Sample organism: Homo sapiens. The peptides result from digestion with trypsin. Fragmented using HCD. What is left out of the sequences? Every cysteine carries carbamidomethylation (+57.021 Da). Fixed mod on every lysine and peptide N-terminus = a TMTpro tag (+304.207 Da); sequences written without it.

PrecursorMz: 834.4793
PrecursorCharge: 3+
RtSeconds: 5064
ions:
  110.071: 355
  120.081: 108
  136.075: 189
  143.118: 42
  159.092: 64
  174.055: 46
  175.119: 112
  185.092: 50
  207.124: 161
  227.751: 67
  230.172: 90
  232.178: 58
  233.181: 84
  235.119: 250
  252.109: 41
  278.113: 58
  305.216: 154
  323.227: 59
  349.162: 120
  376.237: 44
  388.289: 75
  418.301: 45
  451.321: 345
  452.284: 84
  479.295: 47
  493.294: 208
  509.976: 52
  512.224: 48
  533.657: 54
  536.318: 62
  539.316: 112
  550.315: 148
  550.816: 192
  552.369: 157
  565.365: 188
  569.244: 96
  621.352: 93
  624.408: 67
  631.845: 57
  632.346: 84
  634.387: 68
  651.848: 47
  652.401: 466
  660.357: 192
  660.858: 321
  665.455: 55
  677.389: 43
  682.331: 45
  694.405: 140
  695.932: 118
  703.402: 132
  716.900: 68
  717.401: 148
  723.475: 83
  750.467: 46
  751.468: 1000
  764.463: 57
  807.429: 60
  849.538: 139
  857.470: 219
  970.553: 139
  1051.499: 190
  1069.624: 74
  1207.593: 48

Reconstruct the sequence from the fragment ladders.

With m/z 834.4793 and charge 3+, the precursor has a neutral mass of 2500.416 Da.

y ladder as read from the C-terminus, with water plus a proton (19.018) as the base:
y1 451.321: +432.303 = K(+304.21)
y2 565.365: +114.044 = N
y3 694.405: +129.040 = E
y4 857.470: +163.065 = Y
y5 970.553: +113.083 = L/I
y6 1069.624: +99.071 = V
What is left from the last y ion to MH+: 1431.80 = residues left unassigned

b-ion ladder, read starting at the N-terminus, from a single proton (1.007):
b1 452.284: +451.277 = F with the terminal +304.21
b2 539.316: +87.032 = S
b3 652.401: +113.085 = L/I
b4 751.468: +99.067 = V

The complement of y 1069.624 lies 681.34 from b 751.468: residues left unassigned

So far the sequence reads FSLV<gap 681.34>VLYENK, with masses in place of the unread parts. Leu and Ile weigh the same, so both are written L.

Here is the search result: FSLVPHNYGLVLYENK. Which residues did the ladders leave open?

The gap of 681.34 is PHNYGL, calculated 681.323.
The whole peptide comes to 2500.398 Da, against 2500.416 measured.

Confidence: 90%
Assigned peaks:
* 451.321 = y1
* 565.365 = y2
* 694.405 = y3
* 857.470 = y4
* 970.553 = y5
* 1069.624 = y6
* 452.284 = b1
* 539.316 = b2
* 652.401 = b3
* 751.468 = b4
* 493.294 = b6++
* 550.315 = b7++
* 631.845 = b8++
* 660.357 = b9++
* 716.900 = b10++
* 634.387 = b3-H2O
* 651.848 = b9-NH3++
* 624.408 = a3
* 723.475 = a4
* 207.124 = internal-PH-CO
* 235.119 = internal-PH
* 252.109 = internal-HN
* 278.113 = internal-NY
* 349.162 = internal-PHN
* 512.224 = internal-PHNY
* 569.244 = internal-PHNYG
* 682.331 = internal-PHNYGL
* 110.071 = imm H
* 120.081 = imm F
* 136.075 = imm Y
* 305.216 = whole tag
* 550.816 = b7++ iso1
* 632.346 = b8++ iso1